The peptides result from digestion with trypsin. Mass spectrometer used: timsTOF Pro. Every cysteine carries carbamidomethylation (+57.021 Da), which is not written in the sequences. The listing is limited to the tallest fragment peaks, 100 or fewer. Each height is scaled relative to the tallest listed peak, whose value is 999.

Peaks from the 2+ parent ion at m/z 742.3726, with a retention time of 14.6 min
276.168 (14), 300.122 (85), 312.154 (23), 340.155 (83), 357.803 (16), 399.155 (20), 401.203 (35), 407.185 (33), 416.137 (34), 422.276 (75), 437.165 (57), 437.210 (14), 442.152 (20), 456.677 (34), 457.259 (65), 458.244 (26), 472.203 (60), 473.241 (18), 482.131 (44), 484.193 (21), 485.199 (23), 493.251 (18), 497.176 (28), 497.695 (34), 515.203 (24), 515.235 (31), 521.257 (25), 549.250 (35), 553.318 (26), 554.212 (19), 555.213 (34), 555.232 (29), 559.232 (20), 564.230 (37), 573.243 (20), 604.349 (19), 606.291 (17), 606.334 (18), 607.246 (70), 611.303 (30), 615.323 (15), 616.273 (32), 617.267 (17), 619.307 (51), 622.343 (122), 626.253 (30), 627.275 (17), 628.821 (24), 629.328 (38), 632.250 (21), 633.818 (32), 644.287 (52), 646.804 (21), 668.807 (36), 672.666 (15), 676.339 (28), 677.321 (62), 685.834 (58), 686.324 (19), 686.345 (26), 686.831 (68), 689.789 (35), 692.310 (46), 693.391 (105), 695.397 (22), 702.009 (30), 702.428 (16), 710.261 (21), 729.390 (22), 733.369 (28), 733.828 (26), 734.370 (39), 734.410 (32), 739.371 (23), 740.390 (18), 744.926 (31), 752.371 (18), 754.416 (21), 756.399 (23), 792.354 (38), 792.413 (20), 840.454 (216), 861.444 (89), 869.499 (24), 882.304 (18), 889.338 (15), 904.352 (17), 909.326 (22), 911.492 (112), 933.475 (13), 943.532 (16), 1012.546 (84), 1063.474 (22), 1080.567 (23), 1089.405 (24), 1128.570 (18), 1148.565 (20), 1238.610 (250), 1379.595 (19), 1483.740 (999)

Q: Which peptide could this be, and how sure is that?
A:
  LDQDTAFAAEFKK, near certain

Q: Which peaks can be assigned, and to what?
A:
b3-17 340.155
y3 422.276
b4 472.203
b5-18 555.232
b5 573.243
y5-18 604.349
y11-18^2+ 619.307
b6 644.287
y12-17^2+ 677.321
y12^2+ 685.834
y6 693.391
prec-18^2+ 733.369
y7 840.454
y8 911.492
y9 1012.546
y11-17 1238.610
prec 1483.740

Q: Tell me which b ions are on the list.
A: b4, b5 and b6.